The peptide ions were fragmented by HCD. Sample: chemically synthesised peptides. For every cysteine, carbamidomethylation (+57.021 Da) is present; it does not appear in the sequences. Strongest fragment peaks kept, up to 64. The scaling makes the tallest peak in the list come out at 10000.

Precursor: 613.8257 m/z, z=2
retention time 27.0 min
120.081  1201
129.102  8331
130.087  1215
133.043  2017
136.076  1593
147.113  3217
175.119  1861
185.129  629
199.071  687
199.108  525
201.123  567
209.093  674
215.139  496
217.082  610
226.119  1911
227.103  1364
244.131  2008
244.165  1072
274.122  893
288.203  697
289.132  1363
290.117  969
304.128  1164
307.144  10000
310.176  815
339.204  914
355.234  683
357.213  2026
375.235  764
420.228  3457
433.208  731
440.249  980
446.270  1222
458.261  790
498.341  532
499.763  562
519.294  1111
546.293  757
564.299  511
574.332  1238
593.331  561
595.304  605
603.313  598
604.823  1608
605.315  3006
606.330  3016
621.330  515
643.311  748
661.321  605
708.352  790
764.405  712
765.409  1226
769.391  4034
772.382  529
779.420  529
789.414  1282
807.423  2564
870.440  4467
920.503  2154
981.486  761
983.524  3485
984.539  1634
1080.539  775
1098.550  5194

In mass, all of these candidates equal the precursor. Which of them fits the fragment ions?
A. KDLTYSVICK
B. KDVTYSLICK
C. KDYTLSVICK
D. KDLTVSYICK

Answer: A, KDLTYSVICK.

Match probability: 99%
Interpreted peaks: 147.113 y1 +K; 307.144 y2 +C; 420.228 y3 +I; 519.294 y4 +V; 606.330 y5 +S; 769.391 y6 +Y; 870.440 y7 +T; 983.524 y8 +L; 1098.550 y9 +D; 244.131 b2 +KD; 357.213 b3 +L; 458.261 b4 +T; 621.330 b5 +Y; 708.352 b6 +S; 807.423 b7 +V; 920.503 b8 +I; 1080.539 b9 +C; 129.102 y1-H2O; 130.087 y1-NH3; 289.132 y2-H2O; 290.117 y2-NH3; 226.119 b2-H2O; 227.103 b2-NH3; 339.204 b3-H2O; 440.249 b4-H2O; 603.313 b5-H2O; 789.414 b7-H2O; 593.331 a5; 604.823 p-H2O(2+); 605.315 p-NH3(2+); 215.139 internal-LT; 274.122 internal-IC; 133.043 imm C(cam); 136.076 imm Y